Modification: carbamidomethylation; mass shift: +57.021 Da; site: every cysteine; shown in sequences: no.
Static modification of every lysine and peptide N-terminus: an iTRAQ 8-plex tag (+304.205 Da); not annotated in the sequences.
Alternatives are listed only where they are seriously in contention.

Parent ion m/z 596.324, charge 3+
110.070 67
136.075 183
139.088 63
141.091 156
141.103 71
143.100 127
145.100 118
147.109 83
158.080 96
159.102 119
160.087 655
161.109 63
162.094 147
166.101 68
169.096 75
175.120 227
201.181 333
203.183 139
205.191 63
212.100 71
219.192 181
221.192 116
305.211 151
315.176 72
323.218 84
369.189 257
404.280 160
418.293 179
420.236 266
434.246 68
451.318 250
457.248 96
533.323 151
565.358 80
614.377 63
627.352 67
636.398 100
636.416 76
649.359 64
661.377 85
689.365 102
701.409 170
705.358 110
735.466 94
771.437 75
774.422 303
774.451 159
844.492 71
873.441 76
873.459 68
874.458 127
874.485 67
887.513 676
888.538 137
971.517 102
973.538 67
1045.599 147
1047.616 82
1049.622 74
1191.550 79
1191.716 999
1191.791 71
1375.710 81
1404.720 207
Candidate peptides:
* DLPAAAAPAGPASFAR (confidence 90%)
Molecular formula: C73[13C]7H127N22[15N]O23 | Intensity explained: 12% | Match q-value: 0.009 | Precursor neutral mass: 1785.950 Da | Residues whose order the peaks leave open: P3-A4, P8-A9, G10-A15
Peak identities: y1 175.120, intact tag 305.211, b1 420.236, b2 533.323, b4 701.409, y7 705.358, y9 873.459

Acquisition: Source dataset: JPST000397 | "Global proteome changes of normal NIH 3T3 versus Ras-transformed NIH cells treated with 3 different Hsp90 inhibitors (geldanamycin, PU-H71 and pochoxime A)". The biological source of the sample is Mus musculus. Digested with trypsin. Data acquired on TripleTOF 5600.